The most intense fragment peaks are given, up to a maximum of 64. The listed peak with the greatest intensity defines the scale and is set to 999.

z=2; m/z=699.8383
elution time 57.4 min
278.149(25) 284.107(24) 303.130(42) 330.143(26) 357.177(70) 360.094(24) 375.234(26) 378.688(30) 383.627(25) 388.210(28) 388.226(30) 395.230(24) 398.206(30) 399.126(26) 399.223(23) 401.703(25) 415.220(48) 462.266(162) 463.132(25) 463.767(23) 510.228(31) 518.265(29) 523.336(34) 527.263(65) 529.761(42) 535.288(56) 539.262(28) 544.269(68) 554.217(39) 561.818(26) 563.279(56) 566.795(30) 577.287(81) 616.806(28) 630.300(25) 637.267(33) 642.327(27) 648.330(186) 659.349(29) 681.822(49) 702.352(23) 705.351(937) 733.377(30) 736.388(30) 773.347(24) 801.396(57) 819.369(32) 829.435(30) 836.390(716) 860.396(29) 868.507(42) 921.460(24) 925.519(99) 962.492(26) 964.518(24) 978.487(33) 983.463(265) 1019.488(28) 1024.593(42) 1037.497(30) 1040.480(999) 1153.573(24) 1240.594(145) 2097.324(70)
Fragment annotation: 375.234 (y(3)+ +SLR); 462.266 (y(4)+ +S); 577.287 (y(5)+ +D); 648.330 (y(6)+ +A); 705.351 (y(7)+ +G); 836.390 (y(8)+ +M); 983.463 (y(9)+ +F); 1040.480 (y(10)+ +G); 1153.573 (y(11)+ +L); 1240.594 (y(12)+ +S); 563.279 (b(6)+); 819.369 (y(8)-NH3+); 398.206 (b(5)-H2O+); 535.288 (a(6)+)
Possible identities:
  SASLGFMGADSSLR - 0.99
Mods: none
Theoretical neutral mass: 1397.6609 Da
Precursor error: +0.8 ppm
Share of listed intensity explained: 68%
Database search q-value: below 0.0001

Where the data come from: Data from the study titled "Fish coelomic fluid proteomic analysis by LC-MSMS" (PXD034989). The digestion used trypsin. Acquisition instrument: timsTOF Pro.